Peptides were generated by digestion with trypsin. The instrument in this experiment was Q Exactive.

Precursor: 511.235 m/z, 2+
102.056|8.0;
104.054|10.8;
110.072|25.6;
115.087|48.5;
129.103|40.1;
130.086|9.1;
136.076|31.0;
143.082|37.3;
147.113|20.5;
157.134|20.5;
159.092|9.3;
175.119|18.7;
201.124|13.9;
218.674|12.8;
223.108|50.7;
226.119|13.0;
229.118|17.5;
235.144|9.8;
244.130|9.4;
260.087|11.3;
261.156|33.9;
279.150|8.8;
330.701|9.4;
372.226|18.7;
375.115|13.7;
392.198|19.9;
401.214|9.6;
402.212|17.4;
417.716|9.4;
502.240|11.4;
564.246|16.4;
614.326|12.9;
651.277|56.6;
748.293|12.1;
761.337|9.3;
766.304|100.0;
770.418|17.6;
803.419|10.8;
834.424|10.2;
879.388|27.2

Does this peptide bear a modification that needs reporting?
No, none to report.

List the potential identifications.
AAIDSGDMNK
Probability: 0.99
Other candidates: -

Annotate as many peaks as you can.
immonium M = 104.054 | a2 = 115.087 | y1-H2O = 129.103 | y1-NH3 = 130.086 | b2 = 143.082 | y1 = 147.113 | int ID-CO = 201.124 | int ID = 229.118 | y2-NH3 = 244.130 | int DSG = 260.087 | y2 = 261.156 | int DSGD = 375.115 | y3 = 392.198 | y5 = 564.246 | y6 = 651.277 | y7-H2O = 748.293 | y7 = 766.304 | y8 = 879.388

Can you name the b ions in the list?
b2.

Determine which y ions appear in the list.
y1, y2, y3, y5, y6, y7 and y8.

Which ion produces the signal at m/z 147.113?
Peak m/z 147.113 -> y1: the last residue (K), charge 1+.

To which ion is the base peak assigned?
Ion y7 is the peak at m/z 766.304: the last 7 residues (DSGDMNK), charge 1+.